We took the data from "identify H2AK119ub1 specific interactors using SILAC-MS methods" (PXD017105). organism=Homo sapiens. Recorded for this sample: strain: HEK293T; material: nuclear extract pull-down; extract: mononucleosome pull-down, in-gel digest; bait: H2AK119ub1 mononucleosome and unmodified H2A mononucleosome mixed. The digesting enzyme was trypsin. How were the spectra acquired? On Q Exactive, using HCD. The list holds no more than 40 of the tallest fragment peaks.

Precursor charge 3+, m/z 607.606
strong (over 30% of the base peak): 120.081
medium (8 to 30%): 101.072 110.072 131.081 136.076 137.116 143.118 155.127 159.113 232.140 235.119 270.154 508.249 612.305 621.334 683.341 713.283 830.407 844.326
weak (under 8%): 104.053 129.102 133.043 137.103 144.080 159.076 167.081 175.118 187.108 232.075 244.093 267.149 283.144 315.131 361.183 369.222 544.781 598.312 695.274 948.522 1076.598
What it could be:
* SASNHSEMFFADQVDK(+8.01) (0.99)
Modifications: a heavy SILAC label on K16; Matched intensity: 60%; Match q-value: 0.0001; From protein: Lysine-specific demethylase PHF2 (PHF2, O75151); Observed mass: 1819.796 Da; Residues whose order the peaks leave open: S1-A2, S3-E7, D12-Q13
Matched peaks: 101.072: imm. Q; 104.053: imm. M; 110.072: imm. H; 120.081: imm. F; 131.081: a2; 137.116: y1-H2O; 155.127: y1; 159.076: b2; 244.093: DQ internal; 270.154: y2; 315.131: ADQ internal; 369.222: y3; 612.305: y5; 683.341: y6; 695.274: b7-H2O; 713.283: b7; 830.407: y7; 844.326: b8